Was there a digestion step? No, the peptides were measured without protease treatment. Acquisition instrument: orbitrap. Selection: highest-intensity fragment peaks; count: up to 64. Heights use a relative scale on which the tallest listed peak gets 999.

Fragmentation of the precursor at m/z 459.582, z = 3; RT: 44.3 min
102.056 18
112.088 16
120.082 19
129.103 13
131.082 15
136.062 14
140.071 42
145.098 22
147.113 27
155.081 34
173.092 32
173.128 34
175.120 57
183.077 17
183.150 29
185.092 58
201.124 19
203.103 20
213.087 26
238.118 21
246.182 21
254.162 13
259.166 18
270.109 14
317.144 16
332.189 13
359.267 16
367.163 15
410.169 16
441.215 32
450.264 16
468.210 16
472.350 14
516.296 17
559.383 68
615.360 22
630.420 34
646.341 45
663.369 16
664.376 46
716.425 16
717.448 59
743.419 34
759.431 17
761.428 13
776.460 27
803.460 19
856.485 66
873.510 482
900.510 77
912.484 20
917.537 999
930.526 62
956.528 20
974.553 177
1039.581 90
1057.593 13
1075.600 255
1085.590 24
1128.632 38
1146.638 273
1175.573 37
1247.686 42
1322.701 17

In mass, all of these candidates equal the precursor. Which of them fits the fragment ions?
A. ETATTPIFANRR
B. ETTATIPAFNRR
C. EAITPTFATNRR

Candidate A: ETATTPIFANRR.

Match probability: 0.99
Marked peaks: 175.120 [y1+] | 516.296 [y4+] | 663.369 [y5+] | 332.189 [y5++] | 776.460 [y6+] | 873.510 [y7+] | 974.553 [y8+] | 1075.600 [y9+] | 1146.638 [y10+] | 1247.686 [y11+] | 646.341 [y5-NH3+] | 759.431 [y6-NH3+] | 856.485 [y7-NH3+] | 956.528 [y8-H2O+] | 1057.593 [y9-H2O+] | 1128.632 [y10-H2O+] | 213.087 [b2-H2O+] | 102.056 [a1+] | 203.103 [a2+] | 145.098 [internal TA-CO] | 155.081 [internal TA-H2O] | 173.092 [internal TA] | 112.088 [Imm-R-NH3] | 120.082 [Imm-F]
Probable co-eluting peptide: EASASIIVK (2+, m/z 459.27): 147.113 [y1+] | 246.182 [y2+] | 359.267 [y3+] | 472.350 [y4+] | 559.383 [y5+] | 630.420 [y6+] | 717.448 [y7+]